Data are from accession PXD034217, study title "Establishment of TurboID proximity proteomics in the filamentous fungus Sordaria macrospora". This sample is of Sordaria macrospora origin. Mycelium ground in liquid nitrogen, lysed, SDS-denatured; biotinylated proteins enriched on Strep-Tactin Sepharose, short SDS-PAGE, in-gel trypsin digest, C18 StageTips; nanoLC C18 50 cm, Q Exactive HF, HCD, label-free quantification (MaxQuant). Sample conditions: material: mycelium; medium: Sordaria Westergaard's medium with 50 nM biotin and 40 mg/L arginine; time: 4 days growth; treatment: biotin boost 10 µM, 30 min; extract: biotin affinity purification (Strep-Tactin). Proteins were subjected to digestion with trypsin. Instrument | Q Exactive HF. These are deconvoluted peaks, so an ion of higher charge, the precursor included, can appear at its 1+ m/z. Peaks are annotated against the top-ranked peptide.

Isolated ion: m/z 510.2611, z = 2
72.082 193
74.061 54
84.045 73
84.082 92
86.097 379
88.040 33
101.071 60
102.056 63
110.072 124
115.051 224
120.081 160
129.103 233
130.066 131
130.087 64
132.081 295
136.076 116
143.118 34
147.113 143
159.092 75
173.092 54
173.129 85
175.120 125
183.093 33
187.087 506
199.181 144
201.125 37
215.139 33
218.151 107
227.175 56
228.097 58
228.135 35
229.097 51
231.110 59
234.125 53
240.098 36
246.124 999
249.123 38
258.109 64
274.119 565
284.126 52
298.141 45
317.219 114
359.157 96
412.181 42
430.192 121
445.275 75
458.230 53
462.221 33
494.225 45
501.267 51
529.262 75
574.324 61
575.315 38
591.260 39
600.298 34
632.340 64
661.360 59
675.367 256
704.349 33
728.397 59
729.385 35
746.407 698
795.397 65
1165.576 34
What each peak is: y1 +K 147.113, y2 +A 218.151, y3 +V 317.219, y4 +Q 445.275, y5 +E 574.324, y6 +T 675.367, y7 +A 746.407, b2 +SW 274.119, y1-H2O 129.103, y1-NH3 130.087, y2-NH3 201.125, y7-H2O 728.397, y7-NH3 729.385, y8-NH3²⁺ 458.230, a2 246.124, internal-AT 173.092, internal-QV 228.135, internal-EQ-H2O 240.098, internal-EQ 258.109, internal-TEQ 359.157, internal-ATEQ 430.192, V immonium 72.082, T immonium 74.061, E-H2O immonium 84.045, K-NH3 immonium 84.082, Q immonium 101.071, E immonium 102.056, W immonium 159.092
Leading candidate: SWATEQVAK
Probability: 99%
Molecular formula: C45H70N12O15 | Theoretical neutral mass: 1018.5084 Da | Matched intensity: 57% | Bond coverage: 7 of 8 | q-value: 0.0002 | Protein's organism: Sordaria macrospora | Neutral mass: 1018.508 Da